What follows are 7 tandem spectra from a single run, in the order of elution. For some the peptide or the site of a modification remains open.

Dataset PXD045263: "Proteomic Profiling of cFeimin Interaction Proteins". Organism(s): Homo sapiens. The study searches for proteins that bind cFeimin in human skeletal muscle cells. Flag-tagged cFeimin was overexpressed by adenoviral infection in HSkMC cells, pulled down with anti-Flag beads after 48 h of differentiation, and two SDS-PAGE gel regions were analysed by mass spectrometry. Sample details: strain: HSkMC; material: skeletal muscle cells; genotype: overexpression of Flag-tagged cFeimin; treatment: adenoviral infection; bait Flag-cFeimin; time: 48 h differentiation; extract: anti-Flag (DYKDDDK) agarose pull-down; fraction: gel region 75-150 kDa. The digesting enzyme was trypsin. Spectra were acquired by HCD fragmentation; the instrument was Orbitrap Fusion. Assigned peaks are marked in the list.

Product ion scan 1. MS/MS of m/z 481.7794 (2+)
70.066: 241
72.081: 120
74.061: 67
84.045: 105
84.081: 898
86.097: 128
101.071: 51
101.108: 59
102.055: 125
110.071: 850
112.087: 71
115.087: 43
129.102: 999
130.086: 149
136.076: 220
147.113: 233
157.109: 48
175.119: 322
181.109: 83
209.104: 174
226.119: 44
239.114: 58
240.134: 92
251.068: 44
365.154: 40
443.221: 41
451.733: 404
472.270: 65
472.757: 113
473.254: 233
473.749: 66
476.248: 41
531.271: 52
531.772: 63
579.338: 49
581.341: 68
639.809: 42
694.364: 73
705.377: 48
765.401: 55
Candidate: unassigned

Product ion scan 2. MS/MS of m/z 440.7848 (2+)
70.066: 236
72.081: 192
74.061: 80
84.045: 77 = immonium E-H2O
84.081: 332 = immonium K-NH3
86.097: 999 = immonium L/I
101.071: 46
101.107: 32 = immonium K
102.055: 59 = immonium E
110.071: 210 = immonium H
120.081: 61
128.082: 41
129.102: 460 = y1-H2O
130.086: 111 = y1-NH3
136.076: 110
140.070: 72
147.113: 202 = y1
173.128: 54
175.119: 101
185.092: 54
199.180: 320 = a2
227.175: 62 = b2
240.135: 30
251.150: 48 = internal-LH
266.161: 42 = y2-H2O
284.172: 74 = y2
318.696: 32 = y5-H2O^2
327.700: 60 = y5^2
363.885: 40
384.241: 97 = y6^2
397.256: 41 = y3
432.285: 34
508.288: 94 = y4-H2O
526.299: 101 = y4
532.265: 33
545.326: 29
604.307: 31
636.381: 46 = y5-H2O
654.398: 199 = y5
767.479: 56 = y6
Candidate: LLKELHK
P(correct): 90%
Bond coverage: 6 of 6

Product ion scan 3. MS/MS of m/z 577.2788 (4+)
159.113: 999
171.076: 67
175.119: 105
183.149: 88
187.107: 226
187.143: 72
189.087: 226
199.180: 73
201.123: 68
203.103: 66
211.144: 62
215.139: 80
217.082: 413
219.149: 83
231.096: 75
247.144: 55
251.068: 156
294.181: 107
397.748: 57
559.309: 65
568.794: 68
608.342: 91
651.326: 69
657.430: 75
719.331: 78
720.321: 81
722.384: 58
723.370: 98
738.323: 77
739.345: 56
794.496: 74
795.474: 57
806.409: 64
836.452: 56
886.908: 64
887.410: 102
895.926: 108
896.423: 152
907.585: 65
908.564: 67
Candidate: none found

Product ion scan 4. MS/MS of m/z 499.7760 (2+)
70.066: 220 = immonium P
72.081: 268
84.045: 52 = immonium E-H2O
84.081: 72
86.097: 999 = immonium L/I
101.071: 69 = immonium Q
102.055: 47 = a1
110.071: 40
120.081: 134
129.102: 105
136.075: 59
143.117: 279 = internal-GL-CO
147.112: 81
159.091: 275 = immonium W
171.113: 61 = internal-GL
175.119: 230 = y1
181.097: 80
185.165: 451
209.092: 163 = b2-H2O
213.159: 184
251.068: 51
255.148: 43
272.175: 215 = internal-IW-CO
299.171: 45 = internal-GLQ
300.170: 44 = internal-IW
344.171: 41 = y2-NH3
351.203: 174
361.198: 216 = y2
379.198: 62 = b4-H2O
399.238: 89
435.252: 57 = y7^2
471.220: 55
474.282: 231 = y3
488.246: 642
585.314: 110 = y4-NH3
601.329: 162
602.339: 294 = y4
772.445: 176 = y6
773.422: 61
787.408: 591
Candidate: EPGLQIWR
P(correct): 95%
Bond coverage: 6 of 7

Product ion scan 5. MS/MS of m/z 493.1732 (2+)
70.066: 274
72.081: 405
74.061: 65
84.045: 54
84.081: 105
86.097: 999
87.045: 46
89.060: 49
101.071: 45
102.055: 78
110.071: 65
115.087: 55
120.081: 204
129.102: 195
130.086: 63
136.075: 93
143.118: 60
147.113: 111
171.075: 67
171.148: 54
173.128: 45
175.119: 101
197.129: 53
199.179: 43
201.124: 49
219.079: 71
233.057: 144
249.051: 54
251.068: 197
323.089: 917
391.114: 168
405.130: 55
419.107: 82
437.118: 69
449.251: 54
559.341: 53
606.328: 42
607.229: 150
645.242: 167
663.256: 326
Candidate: unknown

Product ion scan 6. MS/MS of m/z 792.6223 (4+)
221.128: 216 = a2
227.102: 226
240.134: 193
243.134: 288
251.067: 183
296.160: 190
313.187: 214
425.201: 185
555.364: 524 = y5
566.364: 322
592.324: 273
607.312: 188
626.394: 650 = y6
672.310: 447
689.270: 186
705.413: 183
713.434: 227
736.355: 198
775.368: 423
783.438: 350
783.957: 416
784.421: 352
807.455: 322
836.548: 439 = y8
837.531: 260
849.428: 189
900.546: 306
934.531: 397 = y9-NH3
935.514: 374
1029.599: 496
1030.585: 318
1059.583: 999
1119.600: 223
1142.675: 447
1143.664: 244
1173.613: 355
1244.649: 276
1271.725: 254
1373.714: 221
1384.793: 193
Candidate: TFTMEGERSPNEEYTWEEDPLAGIIPR
P(correct): 60%

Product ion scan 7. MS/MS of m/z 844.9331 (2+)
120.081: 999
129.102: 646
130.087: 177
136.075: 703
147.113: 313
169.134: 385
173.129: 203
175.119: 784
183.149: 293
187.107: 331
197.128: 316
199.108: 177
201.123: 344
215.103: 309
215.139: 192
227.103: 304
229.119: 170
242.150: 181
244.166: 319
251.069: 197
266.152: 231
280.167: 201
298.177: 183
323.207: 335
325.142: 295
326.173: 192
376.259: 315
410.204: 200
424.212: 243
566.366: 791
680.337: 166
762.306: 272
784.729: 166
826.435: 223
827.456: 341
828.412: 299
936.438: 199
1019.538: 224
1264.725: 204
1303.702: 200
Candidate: no reliable match